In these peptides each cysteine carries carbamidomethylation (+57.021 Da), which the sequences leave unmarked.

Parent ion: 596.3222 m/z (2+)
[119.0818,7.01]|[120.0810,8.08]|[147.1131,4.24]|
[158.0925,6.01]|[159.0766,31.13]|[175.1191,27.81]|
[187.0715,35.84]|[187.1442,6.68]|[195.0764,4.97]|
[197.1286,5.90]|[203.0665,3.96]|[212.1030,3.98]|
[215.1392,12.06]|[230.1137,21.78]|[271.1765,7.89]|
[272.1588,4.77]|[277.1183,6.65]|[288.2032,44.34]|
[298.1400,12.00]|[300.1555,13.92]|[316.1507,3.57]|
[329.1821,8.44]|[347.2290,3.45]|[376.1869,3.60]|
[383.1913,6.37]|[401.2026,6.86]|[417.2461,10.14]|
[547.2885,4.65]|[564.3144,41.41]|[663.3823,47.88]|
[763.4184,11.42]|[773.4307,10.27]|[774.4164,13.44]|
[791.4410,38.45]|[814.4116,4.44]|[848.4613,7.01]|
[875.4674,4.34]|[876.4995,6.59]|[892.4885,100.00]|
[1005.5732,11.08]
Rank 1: DAITQVFELR
Probability correct: 99%
Runners-up: n/a
Modifications: none; Chemical formula: C53H86N14O17; Calculated monoisotopic mass: 1190.6295 Da; Precursor error: +0.3 ppm; Bonds covered: 8 of 9; Observed mass: 1190.630 Da; Order not shown by the fragments: D1-A2
Peak assignments: immonium F at 120.0810, y1-NH3 at 158.0925, a2 at 159.0766, y1 at 175.1191, b2 at 187.0715, IT-CO internal at 187.1442, IT-H2O internal at 197.1286, TQ-H2O internal at 212.1030, IT internal at 215.1392, TQ internal at 230.1137, y2-NH3 at 271.1765, a3 at 272.1588, FE internal at 277.1183, y2 at 288.2032, b3 at 300.1555, TQV internal at 329.1821, VFE internal at 376.1869, b4-H2O at 383.1913, b4 at 401.2026, y3 at 417.2461, y4-NH3 at 547.2885, y4 at 564.3144, y5 at 663.3823, y6-H2O at 773.4307, y6-NH3 at 774.4164, y6 at 791.4410, y7-NH3 at 875.4674, y7 at 892.4885, y8 at 1005.5732

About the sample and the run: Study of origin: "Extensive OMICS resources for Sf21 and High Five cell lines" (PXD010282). Organisms in this study: Spodoptera frugiperda and Trichoplusia ni. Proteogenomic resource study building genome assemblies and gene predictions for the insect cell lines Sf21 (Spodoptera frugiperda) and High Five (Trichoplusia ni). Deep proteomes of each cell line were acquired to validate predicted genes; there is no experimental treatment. The sample: strain: Sf21; material: cells; extract: tryptic peptides, high pH reversed-phase prefractionated; method: MaxQuant Andromeda peak list, HCD FTMS. Proteins were digested with trypsin. Fragment m/z values are singly charged equivalents where a charge could be assigned, and as recorded otherwise.